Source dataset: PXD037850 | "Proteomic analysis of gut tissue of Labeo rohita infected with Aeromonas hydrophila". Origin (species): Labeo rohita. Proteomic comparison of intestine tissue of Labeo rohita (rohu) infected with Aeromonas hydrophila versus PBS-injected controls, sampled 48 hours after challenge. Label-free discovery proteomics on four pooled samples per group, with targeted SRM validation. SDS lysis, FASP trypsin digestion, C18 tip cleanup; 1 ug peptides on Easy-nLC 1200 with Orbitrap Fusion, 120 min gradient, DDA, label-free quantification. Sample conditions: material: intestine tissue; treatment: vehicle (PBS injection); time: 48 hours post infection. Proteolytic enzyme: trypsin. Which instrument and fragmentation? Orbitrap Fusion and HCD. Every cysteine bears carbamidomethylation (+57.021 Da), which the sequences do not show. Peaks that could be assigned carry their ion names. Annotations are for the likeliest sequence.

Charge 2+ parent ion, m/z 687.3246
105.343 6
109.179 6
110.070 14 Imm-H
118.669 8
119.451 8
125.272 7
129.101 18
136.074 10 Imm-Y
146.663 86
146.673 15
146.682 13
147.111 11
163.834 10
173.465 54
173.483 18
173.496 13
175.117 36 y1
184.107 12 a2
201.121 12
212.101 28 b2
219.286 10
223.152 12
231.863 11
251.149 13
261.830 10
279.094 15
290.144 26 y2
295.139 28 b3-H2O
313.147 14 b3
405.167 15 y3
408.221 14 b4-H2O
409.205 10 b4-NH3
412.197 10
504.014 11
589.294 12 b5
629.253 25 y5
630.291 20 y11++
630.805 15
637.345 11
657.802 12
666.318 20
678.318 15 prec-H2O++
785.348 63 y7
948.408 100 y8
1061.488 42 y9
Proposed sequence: NPTLYGVSHDDR [confident]
Mods: none; Molecular formula: C58H88N18O21; Mass error: -1.8 ppm; Bond coverage: 9 of 11; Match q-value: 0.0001; Protein match: U5 small nuclear ribonucleoprotein 200 kDa helicase (H4Q32_007188, A0ABQ8MGX1); Order taken from the database: G6-V7, S8-H9